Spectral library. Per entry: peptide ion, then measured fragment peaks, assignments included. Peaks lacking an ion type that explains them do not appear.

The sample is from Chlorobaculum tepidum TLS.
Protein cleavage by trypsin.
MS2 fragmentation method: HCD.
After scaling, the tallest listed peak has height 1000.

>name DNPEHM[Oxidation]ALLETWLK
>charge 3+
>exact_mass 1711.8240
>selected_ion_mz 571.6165
mass,Relative,label
202.08,277,a2
212.07,318,b2-H2O
213.05,424,b2-NH3
215.14,120,internal LE-CO
230.08,610,b2
243.13,158,internal LE
260.20,499,y2
288.13,285,internal TW
344.18,181,internal LET
362.12,155,b6-NH3(2+)
364.16,131,internal PEH
446.28,371,y3
511.20,141,internal PEHM[Oxidation]
530.26,140,internal LETW
547.32,511,y4
582.23,249,internal PEHM[Oxidation]A
597.34,224,y10-CH4SO(2+)
629.34,401,y10(2+)
658.35,172,y5-H2O
676.37,733,y5
695.32,209,internal PEHM[Oxidation]AL
710.39,335,y12-CH4SO(2+)
723.24,283,b6-NH3
742.38,605,y12(2+)
789.45,1000,y6
794.28,333,b7-NH3
811.30,334,b7
902.53,193,y7
907.36,185,b8-NH3
973.57,318,y8
1056.61,234,y9-CH4SO
1120.61,140,y9
Posterior probability: 99%

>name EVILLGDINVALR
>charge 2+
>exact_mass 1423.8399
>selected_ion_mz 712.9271
mass,Relative,label
201.12,270,a2
211.11,67,b2-H2O
229.12,380,b2
286.14,71,internal LGD
324.19,120,b3-H2O
342.20,312,b3
399.22,41,internal LLGD
455.29,81,b4
572.35,57,y5
685.44,265,y6
800.46,115,y7
857.48,1000,y8
970.57,698,y9
1083.65,364,y10
1196.74,123,y11
Posterior probability: 99%

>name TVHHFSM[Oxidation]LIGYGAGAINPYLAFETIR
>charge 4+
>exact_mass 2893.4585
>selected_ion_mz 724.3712
mass,Relative,label
185.13,49,internal AI
186.09,41,internal GAG
197.13,51,internal TI-H2O
201.12,52,b2
215.14,84,internal TI
219.11,43,internal AF
228.13,105,internal IN
229.12,64,b4-H2O(2+)
233.13,255,internal PY-CO
257.12,76,internal GAGA
261.12,154,internal PY
278.11,48,internal GYG
338.18,51,b3
374.21,83,internal PYL
375.17,59,internal NPY
389.25,111,y3
419.69,119,b7-H2O(2+)
428.69,258,b7(2+)
475.24,48,b4
485.23,327,b8(2+)
518.29,145,y4
541.78,86,b9(2+)
555.30,86,y9(2+)
570.29,225,b10(2+)
622.31,84,b5
651.82,141,b11(2+)
665.36,436,y5
680.33,407,b12(2+)
709.34,51,b6
715.85,144,b13(2+)
736.40,843,y6
744.36,421,b14(2+)
770.87,58,b15-H2O(2+)
779.88,323,b15(2+)
838.37,69,b7-H2O
849.48,735,y7
856.38,183,b7
893.44,101,b17(2+)
941.47,67,a8
969.46,329,b8
1012.55,258,y8
1082.54,300,b9
1109.60,1000,y9
1139.57,218,b10
1223.64,264,y10
1302.63,68,b11
1359.65,49,b12
Posterior probability: 99%

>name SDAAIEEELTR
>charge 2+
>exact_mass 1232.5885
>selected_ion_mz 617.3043
mass,Relative,label
187.07,40,internal DA
197.13,88,internal LT-H2O
203.07,406,b2
215.14,215,internal LT
243.13,129,internal IE
246.11,64,a3
258.11,39,internal DAA
274.10,842,b3
317.15,89,a4
327.13,86,b4-H2O
345.14,302,b4
518.29,116,y4
647.34,349,y5
758.37,134,y6-H2O
776.38,1000,y6
889.46,732,y7
960.50,369,y8
1031.53,171,y9
Posterior probability: 99%